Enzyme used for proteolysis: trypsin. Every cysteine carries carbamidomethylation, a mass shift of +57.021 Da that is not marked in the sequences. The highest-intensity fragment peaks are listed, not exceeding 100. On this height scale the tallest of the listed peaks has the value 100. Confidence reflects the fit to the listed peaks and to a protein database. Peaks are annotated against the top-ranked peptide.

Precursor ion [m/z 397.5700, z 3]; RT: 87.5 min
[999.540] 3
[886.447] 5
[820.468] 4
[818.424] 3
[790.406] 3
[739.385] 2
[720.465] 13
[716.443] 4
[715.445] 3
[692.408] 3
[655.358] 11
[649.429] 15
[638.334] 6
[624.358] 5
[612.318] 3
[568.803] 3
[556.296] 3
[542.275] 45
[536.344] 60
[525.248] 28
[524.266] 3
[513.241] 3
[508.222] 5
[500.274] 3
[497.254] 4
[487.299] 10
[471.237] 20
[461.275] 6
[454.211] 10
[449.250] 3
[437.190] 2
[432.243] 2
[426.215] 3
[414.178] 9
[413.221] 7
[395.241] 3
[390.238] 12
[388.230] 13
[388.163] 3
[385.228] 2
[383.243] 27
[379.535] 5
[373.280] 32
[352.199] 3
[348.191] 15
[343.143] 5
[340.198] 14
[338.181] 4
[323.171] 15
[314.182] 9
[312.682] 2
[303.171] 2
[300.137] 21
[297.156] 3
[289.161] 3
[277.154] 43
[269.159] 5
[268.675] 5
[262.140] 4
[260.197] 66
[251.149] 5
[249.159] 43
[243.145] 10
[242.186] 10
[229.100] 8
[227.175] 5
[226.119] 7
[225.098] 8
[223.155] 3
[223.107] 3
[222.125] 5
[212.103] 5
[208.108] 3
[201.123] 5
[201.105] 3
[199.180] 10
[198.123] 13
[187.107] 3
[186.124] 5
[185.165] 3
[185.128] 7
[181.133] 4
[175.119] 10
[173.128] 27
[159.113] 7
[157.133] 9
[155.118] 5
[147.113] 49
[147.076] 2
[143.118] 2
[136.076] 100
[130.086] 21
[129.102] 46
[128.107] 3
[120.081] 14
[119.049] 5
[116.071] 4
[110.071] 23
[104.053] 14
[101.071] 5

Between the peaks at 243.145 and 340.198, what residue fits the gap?
They sit 97.053 apart, and that matches proline (P) (residue mass 97.053).

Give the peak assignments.
- y1 +K, 147.113
- y2 +L, 260.197
- y3 +I, 373.280
- y4 +Y, 536.344
- y4++, 268.675
- y5 +L, 649.429
- y6 +A, 720.465
- b2 +KN, 243.145
- b3 +P, 340.198
- b4 +M, 471.237
- b5 +A, 542.275
- b6 +L, 655.358
- b7 +Y, 818.424
- y1-H2O, 129.102
- y1-NH3, 130.086
- y2-H2O, 242.186
- b2-NH3, 226.119
- b3-NH3, 323.171
- b4-NH3, 454.211
- b5-H2O, 524.266
- b5-NH3, 525.248
- b6-NH3, 638.334
- internal AL-CO, 157.133
- internal AL, 185.128
- internal IL-CO, 199.180
- internal PM-CO, 201.105
- internal NP, 212.103
- internal IL, 227.175
- internal PM, 229.100
- internal LY-CO, 249.159
- internal LY, 277.154
- internal PMA, 300.137
- internal NPM, 343.143
- internal ALY, 348.191
- internal LYI, 390.238
- internal PMAL, 413.221
- internal NPMA, 414.178
- internal ALYI, 461.275
- immonium M, 104.053
- immonium Y, 136.076

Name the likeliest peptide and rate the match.
KNPMALYILK
Est. probability: 0.99

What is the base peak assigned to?
Identity of m/z 136.076: immonium Y - the immonium ion of tyrosine.

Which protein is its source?
Hepatic and glial cell adhesion molecule (Hepacam, Q640R3), residues 307 to 316.

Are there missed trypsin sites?
Missed cleavages: 1; C-terminal to K1.